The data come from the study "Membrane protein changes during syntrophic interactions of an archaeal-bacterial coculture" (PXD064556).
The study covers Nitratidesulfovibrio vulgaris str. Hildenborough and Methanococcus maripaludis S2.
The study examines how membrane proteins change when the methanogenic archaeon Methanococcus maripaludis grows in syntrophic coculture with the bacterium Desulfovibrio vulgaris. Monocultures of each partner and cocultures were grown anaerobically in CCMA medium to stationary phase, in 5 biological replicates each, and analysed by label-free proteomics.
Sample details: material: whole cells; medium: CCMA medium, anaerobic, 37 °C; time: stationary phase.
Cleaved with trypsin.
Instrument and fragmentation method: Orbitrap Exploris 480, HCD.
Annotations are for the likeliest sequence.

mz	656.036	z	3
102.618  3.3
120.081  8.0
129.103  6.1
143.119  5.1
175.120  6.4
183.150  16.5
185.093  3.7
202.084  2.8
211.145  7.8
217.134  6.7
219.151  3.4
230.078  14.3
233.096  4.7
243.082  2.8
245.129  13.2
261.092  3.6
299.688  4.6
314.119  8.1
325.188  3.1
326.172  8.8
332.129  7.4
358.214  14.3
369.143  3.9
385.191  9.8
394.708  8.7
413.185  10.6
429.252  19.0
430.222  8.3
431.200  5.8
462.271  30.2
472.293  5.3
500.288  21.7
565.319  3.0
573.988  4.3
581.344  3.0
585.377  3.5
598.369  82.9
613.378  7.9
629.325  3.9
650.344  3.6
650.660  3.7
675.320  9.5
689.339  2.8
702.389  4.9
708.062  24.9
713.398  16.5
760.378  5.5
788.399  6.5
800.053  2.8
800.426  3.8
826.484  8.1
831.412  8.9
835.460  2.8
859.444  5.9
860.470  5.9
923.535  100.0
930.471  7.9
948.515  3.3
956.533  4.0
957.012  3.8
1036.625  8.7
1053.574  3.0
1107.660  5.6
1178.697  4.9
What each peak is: F immonium at 120.081 | y1 at 175.120 | int LP-CO at 183.150 | int LP at 211.145 | int PF-CO at 217.134 | a2 at 233.096 | b2-H2O at 243.082 | int PF at 245.129 | b2 at 261.092 | y5²⁺ at 299.688 | b3-H2O at 314.119 | int PQV at 325.188 | int PLD at 326.172 | b3 at 332.129 | int PFL at 358.214 | b4-H2O at 413.185 | int PFLA at 429.252 | b4 at 431.200 | y8²⁺ at 462.271 | int PFLAA at 500.288 | y5-NH3 at 581.344 | y5 at 598.369 | int PFLAAL at 613.378 | b6 at 675.320 | y6 at 713.398 | b7 at 788.399 | y7 at 826.484 | b8 at 859.444 | y8 at 923.535 | b9 at 930.471 | y9 at 1036.625 | y10 at 1107.660 | y11 at 1178.697
What it could be:
* EMAVPFLAALPLDPQVVR (99%)
Molecular formula: C91H148N22O24S
Monoisotopic mass: 1965.0758 Da
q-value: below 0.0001
Species: Nitratidesulfovibrio vulgaris
Residues the ladder does not order: E1-M2, P5-F6, P14-V17